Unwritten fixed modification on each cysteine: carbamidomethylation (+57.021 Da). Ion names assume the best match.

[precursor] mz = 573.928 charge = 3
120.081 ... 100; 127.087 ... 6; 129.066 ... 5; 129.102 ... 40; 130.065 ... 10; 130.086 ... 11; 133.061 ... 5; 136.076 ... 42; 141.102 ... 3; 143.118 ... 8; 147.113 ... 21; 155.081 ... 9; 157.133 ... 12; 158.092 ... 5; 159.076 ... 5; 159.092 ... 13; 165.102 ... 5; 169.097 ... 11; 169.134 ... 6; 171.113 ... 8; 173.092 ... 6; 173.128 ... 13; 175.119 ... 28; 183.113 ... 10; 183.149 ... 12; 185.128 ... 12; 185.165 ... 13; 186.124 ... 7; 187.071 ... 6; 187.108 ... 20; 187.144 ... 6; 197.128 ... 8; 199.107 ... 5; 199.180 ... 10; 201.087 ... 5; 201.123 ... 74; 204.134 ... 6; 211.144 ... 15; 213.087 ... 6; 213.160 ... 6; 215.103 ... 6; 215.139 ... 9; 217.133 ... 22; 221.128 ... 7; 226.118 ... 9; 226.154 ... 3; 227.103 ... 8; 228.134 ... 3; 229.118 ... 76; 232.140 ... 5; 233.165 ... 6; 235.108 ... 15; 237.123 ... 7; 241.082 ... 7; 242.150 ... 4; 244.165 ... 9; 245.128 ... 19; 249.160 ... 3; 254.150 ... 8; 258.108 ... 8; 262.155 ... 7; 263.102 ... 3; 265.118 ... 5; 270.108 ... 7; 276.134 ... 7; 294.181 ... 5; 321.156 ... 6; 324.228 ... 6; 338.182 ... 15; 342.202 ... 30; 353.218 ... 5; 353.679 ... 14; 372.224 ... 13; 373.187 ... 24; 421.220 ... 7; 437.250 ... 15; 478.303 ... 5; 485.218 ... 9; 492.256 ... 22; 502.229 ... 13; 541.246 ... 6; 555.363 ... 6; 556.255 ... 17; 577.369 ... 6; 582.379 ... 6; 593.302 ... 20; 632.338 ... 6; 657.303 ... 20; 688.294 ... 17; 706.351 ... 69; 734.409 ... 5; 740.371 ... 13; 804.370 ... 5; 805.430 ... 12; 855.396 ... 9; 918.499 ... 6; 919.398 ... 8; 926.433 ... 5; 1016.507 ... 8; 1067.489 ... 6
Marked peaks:
120.081,immonium F
136.076,immonium Y
158.092,y1-NH3
175.119,y1
201.123,a2
229.118,b2
321.156,y2-NH3
338.182,y2
373.187,internal-PFQ
421.220,y3-CH4SO
485.218,y3
492.256,y4-CH4SO
502.229,internal-EPFQ
556.255,y4
593.302,y5-CH4SO
657.303,y5
688.294,internal-PFQEAD
740.371,y6-CH4SO
804.370,y6
855.396,y7-CH4SO
919.398,y7
926.433,y8-CH4SO
Best match: VEPFQEADFTAM(+15.99)YR - confident
Calculated monoisotopic mass: 1718.7610 Da
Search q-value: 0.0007
Order not fixed by the main ion series: V1-E2, P3-A7
Probable second peptide in the scan: DLIVPGDVYR [z=2] - b3 342.202, y3 437.250, y6 706.351, y8 918.499

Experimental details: The peptides result from digestion with trypsin. Run on Q Exactive, fragmented with HCD.